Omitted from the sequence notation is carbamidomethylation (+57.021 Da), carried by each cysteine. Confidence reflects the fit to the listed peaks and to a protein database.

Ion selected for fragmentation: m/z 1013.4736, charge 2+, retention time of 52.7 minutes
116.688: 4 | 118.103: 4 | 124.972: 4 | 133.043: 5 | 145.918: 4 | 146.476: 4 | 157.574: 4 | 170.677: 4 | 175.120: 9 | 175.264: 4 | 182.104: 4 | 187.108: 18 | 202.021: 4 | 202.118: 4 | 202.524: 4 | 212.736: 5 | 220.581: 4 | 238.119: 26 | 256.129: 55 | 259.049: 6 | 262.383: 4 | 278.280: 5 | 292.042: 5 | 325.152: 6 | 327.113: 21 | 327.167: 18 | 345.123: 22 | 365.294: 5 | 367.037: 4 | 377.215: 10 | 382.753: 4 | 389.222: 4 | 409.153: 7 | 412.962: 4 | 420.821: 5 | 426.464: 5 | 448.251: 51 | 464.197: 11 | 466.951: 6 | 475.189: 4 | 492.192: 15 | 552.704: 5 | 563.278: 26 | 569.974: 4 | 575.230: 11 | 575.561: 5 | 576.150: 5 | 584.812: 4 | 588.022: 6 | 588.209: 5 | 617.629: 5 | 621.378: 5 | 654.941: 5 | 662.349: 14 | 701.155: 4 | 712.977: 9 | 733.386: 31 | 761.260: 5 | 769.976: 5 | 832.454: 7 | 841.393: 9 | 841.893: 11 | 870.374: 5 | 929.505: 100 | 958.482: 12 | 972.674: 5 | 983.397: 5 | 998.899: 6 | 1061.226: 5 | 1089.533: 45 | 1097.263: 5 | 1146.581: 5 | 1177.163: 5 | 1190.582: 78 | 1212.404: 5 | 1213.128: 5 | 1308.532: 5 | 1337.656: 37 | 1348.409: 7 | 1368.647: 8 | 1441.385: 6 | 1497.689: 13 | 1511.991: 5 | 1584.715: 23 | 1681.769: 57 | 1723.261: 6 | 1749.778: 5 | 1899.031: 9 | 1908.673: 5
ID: VSSAPSCFTCPVAVDATTR [very strong]
Modified residues: only the fixed ones
Chemical formula: C84H136N24O30S2
Theoretical neutral mass: 2024.9296 Da
Precursor mass error: +1.5 ppm
Explained intensity: 65%
From protein: von Willebrand factor A domain-containing protein 5B2 (VWA5B2, Q8N398)
Position in protein: 929-947
Order not shown by the fragments: V1-S2, S3-A4
Assigned peaks:
- y9, 929.505
- y11, 1190.582
- y15, 1681.769
- b3-H2O, 256.129
- y4, 448.251
- y10, 1089.533
- y12, 1337.656
- y7, 733.386
- y5, 563.278
- y14, 1584.715
- internal PSC, 345.123
- internal PSC-H2O, 327.113
- b2, 187.108
- b4-H2O, 327.167
- internal PSCF, 492.192
- y6, 662.349
- y13, 1497.689
- y15++ M+1, 841.893
- y3, 377.215
- y15++, 841.393
- y1, 175.120
- internal CFT, 409.153
- y8, 832.454
- C(cam) immonium, 133.043

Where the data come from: The specimen is from Homo sapiens. Experimental condition: clinical group: histologically normal; time: adult; material: pancreas; extract: basic reversed-phase peptide fractionation; method: basic reversed-phase fractionation, LTQ Orbitrap Elite; fraction: 09. enzyme=trypsin. Precursors were fragmented using HCD.